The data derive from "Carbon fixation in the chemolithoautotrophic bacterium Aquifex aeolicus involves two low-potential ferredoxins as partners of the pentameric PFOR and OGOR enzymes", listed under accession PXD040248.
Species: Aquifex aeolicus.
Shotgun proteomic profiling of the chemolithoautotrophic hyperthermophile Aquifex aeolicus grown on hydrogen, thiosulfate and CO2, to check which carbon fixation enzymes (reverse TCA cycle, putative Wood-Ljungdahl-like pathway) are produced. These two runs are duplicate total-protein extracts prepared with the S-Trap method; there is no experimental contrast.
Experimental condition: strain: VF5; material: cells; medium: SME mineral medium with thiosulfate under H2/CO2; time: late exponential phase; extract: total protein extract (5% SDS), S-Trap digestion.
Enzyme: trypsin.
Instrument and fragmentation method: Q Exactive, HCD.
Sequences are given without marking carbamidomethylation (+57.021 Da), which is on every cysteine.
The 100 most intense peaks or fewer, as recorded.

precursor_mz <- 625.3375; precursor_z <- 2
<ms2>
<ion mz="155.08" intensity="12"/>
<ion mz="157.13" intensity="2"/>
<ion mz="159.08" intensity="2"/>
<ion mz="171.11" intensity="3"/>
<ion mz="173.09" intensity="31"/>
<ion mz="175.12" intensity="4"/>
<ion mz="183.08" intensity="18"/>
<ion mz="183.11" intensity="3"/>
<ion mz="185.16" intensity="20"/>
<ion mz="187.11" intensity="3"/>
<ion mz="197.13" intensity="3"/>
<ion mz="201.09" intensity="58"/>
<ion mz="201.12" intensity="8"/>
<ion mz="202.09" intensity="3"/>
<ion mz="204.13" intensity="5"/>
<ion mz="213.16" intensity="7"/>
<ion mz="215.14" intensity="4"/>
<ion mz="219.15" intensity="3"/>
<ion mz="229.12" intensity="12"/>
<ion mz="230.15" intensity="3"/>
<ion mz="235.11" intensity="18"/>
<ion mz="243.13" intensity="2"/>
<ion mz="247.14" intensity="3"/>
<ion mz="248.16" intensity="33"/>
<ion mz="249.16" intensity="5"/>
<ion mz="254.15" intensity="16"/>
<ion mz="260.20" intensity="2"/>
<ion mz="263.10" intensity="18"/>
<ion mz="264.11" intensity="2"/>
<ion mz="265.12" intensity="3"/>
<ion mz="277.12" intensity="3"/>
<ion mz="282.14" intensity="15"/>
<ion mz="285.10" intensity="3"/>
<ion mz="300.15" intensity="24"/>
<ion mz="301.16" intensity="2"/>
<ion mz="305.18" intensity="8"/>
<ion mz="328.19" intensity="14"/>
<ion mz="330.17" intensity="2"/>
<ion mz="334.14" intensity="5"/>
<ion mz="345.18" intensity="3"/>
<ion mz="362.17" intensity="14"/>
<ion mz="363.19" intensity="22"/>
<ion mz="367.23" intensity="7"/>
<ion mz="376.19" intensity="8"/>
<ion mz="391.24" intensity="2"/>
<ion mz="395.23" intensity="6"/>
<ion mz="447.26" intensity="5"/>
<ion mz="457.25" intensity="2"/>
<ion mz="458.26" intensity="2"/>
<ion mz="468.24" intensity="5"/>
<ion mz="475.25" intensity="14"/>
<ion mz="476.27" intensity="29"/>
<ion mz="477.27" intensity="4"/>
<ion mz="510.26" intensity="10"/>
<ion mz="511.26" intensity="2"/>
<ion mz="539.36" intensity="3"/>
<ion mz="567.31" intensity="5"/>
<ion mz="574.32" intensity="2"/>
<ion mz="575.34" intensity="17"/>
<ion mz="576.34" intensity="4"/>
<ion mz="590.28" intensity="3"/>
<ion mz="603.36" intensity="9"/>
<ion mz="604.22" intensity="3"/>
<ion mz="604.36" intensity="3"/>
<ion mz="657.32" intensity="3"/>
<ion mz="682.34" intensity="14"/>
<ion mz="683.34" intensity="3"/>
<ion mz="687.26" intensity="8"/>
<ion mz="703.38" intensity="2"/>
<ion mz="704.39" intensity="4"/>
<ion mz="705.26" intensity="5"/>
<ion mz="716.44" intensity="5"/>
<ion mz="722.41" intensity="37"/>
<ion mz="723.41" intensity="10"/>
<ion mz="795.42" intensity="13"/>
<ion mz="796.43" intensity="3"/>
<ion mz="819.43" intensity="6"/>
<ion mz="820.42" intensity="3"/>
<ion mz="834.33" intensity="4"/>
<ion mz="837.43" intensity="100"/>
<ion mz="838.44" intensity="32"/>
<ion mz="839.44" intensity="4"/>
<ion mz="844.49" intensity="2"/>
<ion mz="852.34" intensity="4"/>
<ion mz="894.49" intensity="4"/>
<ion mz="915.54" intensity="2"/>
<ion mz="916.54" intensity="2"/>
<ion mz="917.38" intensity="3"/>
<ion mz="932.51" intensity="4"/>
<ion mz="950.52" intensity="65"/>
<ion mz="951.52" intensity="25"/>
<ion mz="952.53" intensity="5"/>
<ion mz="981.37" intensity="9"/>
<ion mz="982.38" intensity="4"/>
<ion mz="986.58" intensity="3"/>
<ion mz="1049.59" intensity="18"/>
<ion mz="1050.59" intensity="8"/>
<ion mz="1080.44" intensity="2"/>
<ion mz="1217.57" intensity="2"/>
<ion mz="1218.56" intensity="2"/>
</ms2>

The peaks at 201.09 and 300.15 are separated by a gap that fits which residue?
Difference 99.06, in line with valine (V) (residue mass 99.07).

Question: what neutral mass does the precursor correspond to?
Taking the proton mass 1.00728 off the m/z and then multiplying by 2 gives 1248.660 Da.

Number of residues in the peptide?
11 residues long.

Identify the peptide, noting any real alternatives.
EAVIDFVLDTK
Estimated probability: 99%
Runners-up: nothing close

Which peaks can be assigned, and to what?
int. AV = 171.11, a2 = 173.09, b2-H2O = 183.08, int. VI-CO = 185.16, b2 = 201.09, int. ID-CO = 201.12, b2 isotope = 202.09, int. VI = 213.16, int. FV-CO = 219.15, int. ID = 229.12, y2-H2O = 230.15, int. DF-CO = 235.11, int. FV = 247.14, y2 = 248.16, y2 isotope = 249.16, int. DF = 263.10, int. DF isotope = 264.11, b3-H2O = 282.14, b3 = 300.15, b3 isotope = 301.16, int. VID = 328.19, int. LDT = 330.17, y3-H2O = 345.18, int. DFV = 362.17, y3 = 363.19, int. IDF = 376.19, b4-H2O = 395.23, y4-H2O = 458.26, int. VIDF = 475.25, y4 = 476.27, y4 isotope = 477.27, b5-H2O = 510.26, b5-H2O isotope = 511.26, y5 = 575.34, y5 isotope = 576.34, b6-H2O = 657.32, y6-H2O = 704.39, y6 = 722.41, y6 isotope = 723.41, y7-H2O = 819.43, y7 = 837.43, y7 isotope = 838.44, y7 2nd isotope = 839.44, y8-H2O = 932.51, y8 = 950.52, y8 isotope = 951.52, y8 2nd isotope = 952.53, y9 = 1049.59, y9 isotope = 1050.59
Looks chimeric with: M(+15.99)HDGFTFEVLDVYTGK/3 at m/z 625.63, with y2 = 204.13, b2 = 285.10, y3 = 305.18, y4 = 468.24, y5 = 567.31, b5 = 604.22, y6 = 682.34, y7 = 795.42, b7 = 852.34, y8 = 894.49, b9 = 1080.44